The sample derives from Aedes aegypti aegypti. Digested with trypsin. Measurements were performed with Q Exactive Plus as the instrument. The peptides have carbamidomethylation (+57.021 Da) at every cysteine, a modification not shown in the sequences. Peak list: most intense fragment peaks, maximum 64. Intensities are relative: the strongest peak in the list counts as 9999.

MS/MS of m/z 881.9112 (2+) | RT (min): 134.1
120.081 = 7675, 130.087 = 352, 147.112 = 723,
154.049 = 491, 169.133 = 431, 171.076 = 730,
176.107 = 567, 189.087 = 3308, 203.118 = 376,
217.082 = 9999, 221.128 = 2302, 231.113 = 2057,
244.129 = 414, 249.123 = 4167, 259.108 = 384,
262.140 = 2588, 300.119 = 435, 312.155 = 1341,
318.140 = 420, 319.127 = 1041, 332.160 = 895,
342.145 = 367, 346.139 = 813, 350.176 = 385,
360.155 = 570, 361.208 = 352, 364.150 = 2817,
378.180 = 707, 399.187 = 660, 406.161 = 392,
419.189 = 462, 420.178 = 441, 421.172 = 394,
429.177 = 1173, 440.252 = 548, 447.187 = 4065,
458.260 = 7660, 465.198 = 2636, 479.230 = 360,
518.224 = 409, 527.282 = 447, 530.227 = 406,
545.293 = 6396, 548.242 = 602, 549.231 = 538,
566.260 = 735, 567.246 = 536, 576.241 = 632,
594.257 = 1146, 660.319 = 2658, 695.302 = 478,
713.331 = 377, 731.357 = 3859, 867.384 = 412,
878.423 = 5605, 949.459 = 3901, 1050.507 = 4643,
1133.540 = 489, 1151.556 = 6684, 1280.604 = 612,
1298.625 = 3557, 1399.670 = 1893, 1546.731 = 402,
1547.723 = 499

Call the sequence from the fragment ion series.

The precursor at m/z 881.9112, charge 2+, has a neutral mass of 1761.808 Da.

y series, reading in from the C-terminus, initial value water plus a proton (19.018):
y1 147.112: +128.094 = K
y2 262.140: +115.028 = D
y3 361.208: +99.068 = V
y4 458.260: +97.052 = P
y5 545.293: +87.033 = S
y6 660.319: +115.026 = D
y7 731.357: +71.038 = A
y8 878.423: +147.066 = F
y9 949.459: +71.036 = A
y10 1050.507: +101.048 = T
y11 1151.556: +101.049 = T
y12 1298.625: +147.069 = F
y13 1399.670: +101.045 = T
y14 1546.731: +147.061 = F
Subtract the last y ion from the whole peptide (MH+): 216.08 = a mass that would fit D + T, or E + S

b ions in order from the N-terminus, measured from a proton (1.007):
b2 217.082: +216.075 = a mass that would fit D + T, or E + S
b3 364.150: +147.068 = F
b4 465.198: +101.048 = T

That gives <gap 216.075>FTFTTAFADSPVDK; these steps do not settle the rest.

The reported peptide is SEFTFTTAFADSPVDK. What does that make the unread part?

- SE: calculated 216.075, observed 216.075
Its calculated mass is 1761.810 Da, and the precursor gives 1761.808.

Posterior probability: 99%
Fragment matches:
120.081  F immonium
130.087  y1-NH3
147.112  y1
189.087  a2
217.082  b2
221.128  internal FT-CO
231.113  internal FT-H2O
244.129  y2-H2O
249.123  internal FT
262.140  y2
300.119  internal DSP
312.155  internal PVD
346.139  b3-H2O
361.208  y3
364.150  b3
399.187  internal DSPV
421.172  internal FADS
440.252  y4-H2O
447.187  b4-H2O
458.260  y4
465.198  b4
527.282  y5-H2O
545.293  y5
594.257  b5-H2O
660.319  y6
695.302  b6-H2O
731.357  y7
867.384  b8-H2O
878.423  y8
949.459  y9
1050.507  y10
1133.540  y11-H2O
1151.556  y11
1280.604  y12-H2O
1298.625  y12
1399.670  y13
1546.731  y14
1547.723  y14 M+1